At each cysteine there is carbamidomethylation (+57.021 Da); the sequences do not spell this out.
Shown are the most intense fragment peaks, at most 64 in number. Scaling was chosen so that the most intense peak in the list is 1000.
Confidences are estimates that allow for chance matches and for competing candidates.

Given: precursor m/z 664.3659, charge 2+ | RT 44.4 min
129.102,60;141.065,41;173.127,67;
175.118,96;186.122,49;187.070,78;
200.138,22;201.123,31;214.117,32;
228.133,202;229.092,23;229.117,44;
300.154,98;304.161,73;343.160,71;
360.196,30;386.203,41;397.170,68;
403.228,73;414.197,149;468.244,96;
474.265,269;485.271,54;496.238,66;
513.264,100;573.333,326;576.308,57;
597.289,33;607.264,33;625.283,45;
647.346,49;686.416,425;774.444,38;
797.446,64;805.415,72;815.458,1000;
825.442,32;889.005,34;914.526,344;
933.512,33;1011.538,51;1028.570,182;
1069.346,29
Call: ADLNVEIVAVER
Certainty: 0.99
Modified residues: none
Elemental formula: C57H98N16O20
Precursor mass error: +2.2 ppm
Backbone bonds with an ion: 10 of 11
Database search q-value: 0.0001
From protein: ATP synthase epsilon chain (atpC, A0R1Z9)
Protein's organism: Mycolicibacterium smegmatis
Observed mass: 1326.717 Da
Order not shown by the fragments: A1-D2
Fragment annotation:
815.458,y7
686.416,y6
914.526,y8
573.333,y5
474.265,y4
228.133,internal LN
1028.570,y9
414.197,b4
513.264,b5
300.154,b3
175.118,y1
187.070,b2
304.161,y2
403.228,y3
343.160,internal DLN
397.170,b4-NH3
496.238,b5-NH3
797.446,y7-H2O
485.271,a5
1011.538,y9-NH3
186.122,internal NV-CO
625.283,b6-NH3
229.117,internal DL
386.203,y3-NH3
214.117,internal NV
200.138,internal LN-CO
Likely co-fragmented peptide: SIVHPSYNSNTLNNDIM(ox)LIKLKSAASLNSR (5+), giving b2 201.123, y5 576.308, y6 647.346, y8 805.415, y9 933.512

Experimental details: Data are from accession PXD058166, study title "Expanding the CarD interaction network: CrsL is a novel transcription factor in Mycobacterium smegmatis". The sample was taken from Mycolicibacterium smegmatis. The sample was digested using trypsin. Fragmentation: HCD; instrument: Orbitrap Fusion Lumos.